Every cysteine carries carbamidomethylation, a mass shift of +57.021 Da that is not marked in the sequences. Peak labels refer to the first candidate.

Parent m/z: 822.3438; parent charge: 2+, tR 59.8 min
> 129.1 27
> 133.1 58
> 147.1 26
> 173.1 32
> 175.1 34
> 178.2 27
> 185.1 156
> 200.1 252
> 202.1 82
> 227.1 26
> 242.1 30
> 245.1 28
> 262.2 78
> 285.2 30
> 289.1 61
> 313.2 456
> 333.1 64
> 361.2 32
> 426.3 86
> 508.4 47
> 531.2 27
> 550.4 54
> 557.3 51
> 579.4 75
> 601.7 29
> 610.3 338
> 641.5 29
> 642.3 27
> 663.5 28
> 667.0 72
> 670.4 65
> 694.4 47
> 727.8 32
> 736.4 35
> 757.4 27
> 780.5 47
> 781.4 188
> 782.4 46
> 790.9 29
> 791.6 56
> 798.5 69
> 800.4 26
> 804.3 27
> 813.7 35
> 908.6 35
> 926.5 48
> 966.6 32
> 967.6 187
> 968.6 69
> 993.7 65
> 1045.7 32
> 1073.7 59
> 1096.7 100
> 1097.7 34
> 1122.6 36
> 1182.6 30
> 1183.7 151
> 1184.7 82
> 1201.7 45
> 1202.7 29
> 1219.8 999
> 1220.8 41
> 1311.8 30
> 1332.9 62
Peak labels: y1 (175.1) | y2 (262.2) | y3 (361.2) | y4 (508.4) | y5 (579.4) | y6 (694.4) | y7 (781.4) | y8 (967.6) | y9 (1096.7) | y10 (1183.7) | y11 (1311.8) | y12^2 (736.4) | b2 (173.1) | b3 (333.1) | y2-NH3 (245.1) | b5-NH3 (531.2) | y7+i (782.4) | y8+i (968.6) | y9+i (1097.7) | y10+i (1184.7)
Leading candidate: GDCQSEWSN(+0.98)AFVSR (confidence 0.99)
Mods: deamidation on N9
Elemental formula: C68H98N20O26S
Monoisotopic mass: 1642.6682 Da
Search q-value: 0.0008
Species: Toxoplasma gondii
Measured neutral mass: 1642.673 Da

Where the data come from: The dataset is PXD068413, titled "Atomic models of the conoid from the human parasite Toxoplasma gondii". This one is from Toxoplasma gondii. Digestion was done with trypsin. Measurements were performed with Orbitrap Eclipse as the instrument. Fragment m/z values are accurate only to about 0.5.